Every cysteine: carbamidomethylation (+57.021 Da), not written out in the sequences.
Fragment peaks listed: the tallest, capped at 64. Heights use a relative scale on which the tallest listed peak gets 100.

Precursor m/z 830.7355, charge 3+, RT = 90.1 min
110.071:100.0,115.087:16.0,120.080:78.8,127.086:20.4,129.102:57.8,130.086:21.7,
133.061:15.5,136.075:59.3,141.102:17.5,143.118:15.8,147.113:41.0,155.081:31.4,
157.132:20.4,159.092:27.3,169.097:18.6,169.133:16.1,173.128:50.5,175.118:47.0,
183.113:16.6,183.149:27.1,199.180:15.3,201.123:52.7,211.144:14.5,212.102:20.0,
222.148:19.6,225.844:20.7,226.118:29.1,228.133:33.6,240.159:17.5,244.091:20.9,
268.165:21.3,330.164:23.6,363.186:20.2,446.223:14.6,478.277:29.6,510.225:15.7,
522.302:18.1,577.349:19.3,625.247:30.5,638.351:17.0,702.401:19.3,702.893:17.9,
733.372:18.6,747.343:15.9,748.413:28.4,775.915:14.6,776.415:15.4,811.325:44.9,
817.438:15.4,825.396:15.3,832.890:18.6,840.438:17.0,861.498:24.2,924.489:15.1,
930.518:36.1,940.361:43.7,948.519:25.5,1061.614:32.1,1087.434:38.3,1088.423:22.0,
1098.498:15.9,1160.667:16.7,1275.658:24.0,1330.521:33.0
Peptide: LNIHVGNISLVDQFEWDM(+15.99)SEK (prob. 99%)
Modifications: oxidation on M18; Intensity explained: 61%; Backbone bonds with an ion: 16 of 20; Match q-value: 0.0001; Measured neutral mass: 2489.185 Da; Order not fixed by the main ion series: L1-N2, I3-H4, G6-N7, S19-E20
Annotated peaks: immonium H at 110.07 | immonium F at 120.08 | y1-H2O at 129.10 | y1-NH3 at 130.09 | y1 at 147.11 | immonium W at 159.09 | IS-CO internal at 173.13 | IS-H2O internal at 183.11 | IS internal at 201.12 | b2 at 228.13 | DQ internal at 244.09 | y3 at 363.19 | y4-CH4SO at 446.22 | b4 at 478.28 | y4 at 510.23 | b10-H2O²⁺ at 522.30 | b5 at 577.35 | y5 at 625.25 | b12²⁺ at 638.35 | b7 at 748.41 | b14²⁺ at 775.92 | b14²⁺ isotope at 776.42 | y6 at 811.33 | b15²⁺ at 840.44 | b8 at 861.50 | b16-H2O²⁺ at 924.49 | b9-H2O at 930.52 | y7 at 940.36 | b9 at 948.52 | b10 at 1061.61 | y8 at 1087.43 | b11 at 1160.67 | y10 at 1330.52

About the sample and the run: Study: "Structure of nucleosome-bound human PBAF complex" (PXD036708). Species: Homo sapiens. Structural study of the recombinant 13-subunit human PBAF chromatin remodeling complex bound to an in vitro acetylated nucleosome in the ADP-BeF3 state. Cross-linking mass spectrometry of the PBAF-nucleosome complex supported cryo-EM model building; the three runs are repeat injections of one cross-linked sample. Experimental condition: strain: Expi293F; material: purified recombinant PBAF complex bound to acetylated nucleosome; treatment: DSS cross-linking with ADP-BeF3. The protein sample was treated with trypsin for digestion. The spectra come from Q Exactive, and fragmentation was by HCD.